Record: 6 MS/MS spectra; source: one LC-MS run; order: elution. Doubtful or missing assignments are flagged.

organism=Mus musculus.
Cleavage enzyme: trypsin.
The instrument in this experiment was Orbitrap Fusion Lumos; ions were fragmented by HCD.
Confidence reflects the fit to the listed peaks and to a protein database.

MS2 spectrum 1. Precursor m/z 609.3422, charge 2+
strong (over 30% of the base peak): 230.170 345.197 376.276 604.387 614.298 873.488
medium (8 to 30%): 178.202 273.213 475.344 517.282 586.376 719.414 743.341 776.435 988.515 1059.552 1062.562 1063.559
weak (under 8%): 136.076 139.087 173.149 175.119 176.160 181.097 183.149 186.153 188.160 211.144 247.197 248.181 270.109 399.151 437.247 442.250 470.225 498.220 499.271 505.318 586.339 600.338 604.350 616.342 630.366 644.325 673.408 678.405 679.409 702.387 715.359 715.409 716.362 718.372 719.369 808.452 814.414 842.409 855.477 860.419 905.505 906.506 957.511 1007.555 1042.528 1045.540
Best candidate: [+229.1629]-DPGN[+0.9840]EVK[+229.1629]
How sure: confident, 99%
Bond coverage: 6 of 6; From protein: Enoyl-CoA delta isomerase 2 (Eci2, Q9WUR2); Organism: Mus musculus
Ions assigned:
376.276 y1
475.344 y2
604.387 y3
719.414 y4
776.435 y5
873.488 y6
437.247 y6^2+
345.197 b1
442.250 b2
499.271 b3
614.298 b4
743.341 b5
842.409 b6
586.376 y3-H2O
702.387 y4-NH3
855.477 y6-H2O
814.414 a6
600.338 precursor-H2O^2+
270.109 int(PGN[+0.9840])
399.151 int(PGN[+0.9840]E)
498.220 int(PGN[+0.9840]EV)
230.170 intact tag

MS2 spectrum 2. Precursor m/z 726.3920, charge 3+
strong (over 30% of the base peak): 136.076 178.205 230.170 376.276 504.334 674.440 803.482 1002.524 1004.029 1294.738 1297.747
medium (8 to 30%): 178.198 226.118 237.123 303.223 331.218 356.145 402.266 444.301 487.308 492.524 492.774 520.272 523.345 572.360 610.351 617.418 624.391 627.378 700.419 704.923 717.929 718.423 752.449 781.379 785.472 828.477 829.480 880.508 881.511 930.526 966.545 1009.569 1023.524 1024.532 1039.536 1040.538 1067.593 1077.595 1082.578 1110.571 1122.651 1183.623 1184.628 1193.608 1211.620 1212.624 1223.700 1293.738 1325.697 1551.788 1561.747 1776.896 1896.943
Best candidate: [+229.1629]-RP[+15.9949]QPEEGATYEGIQK[+229.1629]
How sure: possible, 50%
Not ruled out: another sequence or form (possible, 50%)
Ions assigned:
376.276 y1
504.334 y2
617.418 y3
674.440 y4
803.482 y5
966.545 y6
1067.593 y7
627.378 b3
1039.536 b7
520.272 b7^2+
1110.571 b8
1211.620 b9
487.308 y2-NH3
785.472 y5-H2O
610.351 b3-NH3
1193.608 b9-H2O
1082.578 a8
1183.623 a9
356.145 int(PEE)
136.076 immonium Y
230.170 intact tag
1040.538 b7 iso1
1184.628 a9 iso1
1212.624 b9 iso1

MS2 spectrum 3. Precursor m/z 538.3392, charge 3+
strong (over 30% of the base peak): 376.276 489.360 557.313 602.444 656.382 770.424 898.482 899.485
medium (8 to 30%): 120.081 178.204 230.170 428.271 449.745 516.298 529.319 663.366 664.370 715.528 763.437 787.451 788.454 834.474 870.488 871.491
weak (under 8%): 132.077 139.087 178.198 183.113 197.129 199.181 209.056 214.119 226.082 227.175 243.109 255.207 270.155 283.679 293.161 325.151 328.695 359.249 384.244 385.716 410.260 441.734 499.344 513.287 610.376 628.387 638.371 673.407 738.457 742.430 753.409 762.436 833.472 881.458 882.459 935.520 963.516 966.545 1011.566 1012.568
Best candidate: [+229.1629]-PTEVNQILIK[+229.1629]
How sure: confident, 99%
Bond coverage: 8 of 9; From protein: Bifunctional epoxide hydrolase 2 (Ephx2, P34914); Organism: Mus musculus
Ions assigned:
376.276 y1
489.360 y2
602.444 y3
715.528 y4
428.271 b2
557.313 b3
656.382 b4
770.424 b5
898.482 b6
1011.566 b7
359.249 y1-NH3
410.260 b2-H2O
638.371 b4-H2O
881.458 b6-NH3
529.319 a3
628.387 a4
742.430 a5
870.488 a6
199.181 int(IL-CO)
214.119 int(VN)
227.175 int(IL)
243.109 int(NQ)
230.170 intact tag
882.459 b6-NH3 iso1
899.485 b6 iso1

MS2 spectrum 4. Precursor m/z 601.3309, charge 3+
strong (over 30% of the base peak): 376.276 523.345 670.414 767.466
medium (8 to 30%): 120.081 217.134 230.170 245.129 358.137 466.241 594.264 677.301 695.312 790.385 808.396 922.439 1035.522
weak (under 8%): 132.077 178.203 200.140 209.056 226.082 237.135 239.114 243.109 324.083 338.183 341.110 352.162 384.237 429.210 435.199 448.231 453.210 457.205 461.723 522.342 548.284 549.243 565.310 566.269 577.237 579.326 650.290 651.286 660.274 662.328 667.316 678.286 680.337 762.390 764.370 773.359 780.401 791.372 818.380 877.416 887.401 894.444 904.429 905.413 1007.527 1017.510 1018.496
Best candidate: NQDVHTINLPFFK[+229.1629]
How sure: confident, 99%
Bond coverage: 11 of 12; From protein: Apolipoprotein B-100 (Apob, E9Q414); Organism: Mus musculus
Ions assigned:
376.276 y1
523.345 y2
670.414 y3
767.466 y4
384.237 y4^2+
243.109 b2
358.137 b3
457.205 b4
594.264 b5
695.312 b6
808.396 b7
922.439 b8
461.723 b8^2+
1035.522 b9
226.082 b2-NH3
341.110 b3-NH3
577.237 b5-NH3
677.301 b6-H2O
678.286 b6-NH3
790.385 b7-H2O
791.372 b7-NH3
904.429 b8-H2O
905.413 b8-NH3
453.210 b8-NH3^2+
1017.510 b9-H2O
1018.496 b9-NH3
429.210 a4
566.269 a5
667.316 a6
780.401 a7
894.444 a8
1007.527 a9
217.134 int(PF-CO)
237.135 int(VH)
239.114 int(HT)
245.129 int(PF)
338.183 int(VHT)
352.162 int(DVH)
466.241 int(HTIN)
120.081 immonium F
230.170 intact tag

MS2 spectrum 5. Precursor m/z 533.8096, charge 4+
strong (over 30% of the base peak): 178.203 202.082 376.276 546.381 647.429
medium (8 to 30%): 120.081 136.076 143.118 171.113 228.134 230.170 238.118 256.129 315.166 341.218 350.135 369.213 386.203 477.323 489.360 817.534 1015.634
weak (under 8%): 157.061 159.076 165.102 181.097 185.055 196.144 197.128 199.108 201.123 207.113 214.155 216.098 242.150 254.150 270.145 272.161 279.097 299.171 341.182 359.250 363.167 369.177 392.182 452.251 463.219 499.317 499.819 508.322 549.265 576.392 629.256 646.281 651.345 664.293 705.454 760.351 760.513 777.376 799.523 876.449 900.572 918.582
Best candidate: SNLAYDIVQLPTGLTGIK[+229.1629]
How sure: confident, 99%
Bond coverage: 15 of 17; From protein: Heat shock 70 kDa protein 4 (Hspa4, Q61316); Organism: Mus musculus
Ions assigned:
376.276 y1
489.360 y2
546.381 y3
647.429 y4
760.513 y5
817.534 y6
918.582 y7
1015.634 y8
508.322 y8^2+
202.082 b2
315.166 b3
386.203 b4
549.265 b5
664.293 b6
777.376 b7
876.449 b8
359.250 y1-NH3
799.523 y6-H2O
900.572 y7-H2O
499.317 y8-H2O^2+
185.055 b2-NH3
369.177 b4-NH3
646.281 b6-H2O
760.351 b7-NH3
143.118 int(GL-CO)
159.076 int(TG)
171.113 int(GL)
181.097 int(PT-H2O)
199.108 int(PT)
214.155 int(QL-CO)
228.134 int(NL)
238.118 int(PTG-H2O)
242.150 int(QL)
254.150 int(TGL-H2O)
256.129 int(PTG)
272.161 int(TGL)
279.097 int(YD)
299.171 int(NLA)
341.218 int(IVQ)
350.135 int(AYD)
369.213 int(LPTG)
392.182 int(YDI)
463.219 int(LAYD)
136.076 immonium Y
230.170 intact tag

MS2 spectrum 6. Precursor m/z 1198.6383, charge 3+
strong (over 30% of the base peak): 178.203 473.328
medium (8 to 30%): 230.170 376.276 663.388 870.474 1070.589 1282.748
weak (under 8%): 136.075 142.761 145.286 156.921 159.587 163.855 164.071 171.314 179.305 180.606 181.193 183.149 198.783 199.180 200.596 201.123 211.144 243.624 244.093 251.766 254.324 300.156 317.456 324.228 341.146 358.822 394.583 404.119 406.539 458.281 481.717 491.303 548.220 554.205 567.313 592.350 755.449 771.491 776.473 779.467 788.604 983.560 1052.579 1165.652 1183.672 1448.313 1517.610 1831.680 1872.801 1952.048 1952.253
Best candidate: [+229.1629]-DLPSIDLSLVSEDDDAIYFLGNSLGLQPK[+229.1629] selected as M+1
How sure: likely, 80%
Not ruled out: [+229.1629]-DLPSIDLSLVSEDDDAIYFLGN[+0.9840]SLGLQPK[+229.1629] (unlikely, 10%)
From protein: Kynureninase (Kynu, Q9CXF0); Organism: Mus musculus
Ions assigned (top candidate):
376.276 y1
473.328 y2
771.491 y5
458.281 b2
755.449 b5
870.474 b6
983.560 b7
1070.589 b8
1183.672 b9
1282.748 b10
1052.579 b8-H2O
300.156 int(DAI)
136.075 immonium Y
230.170 intact tag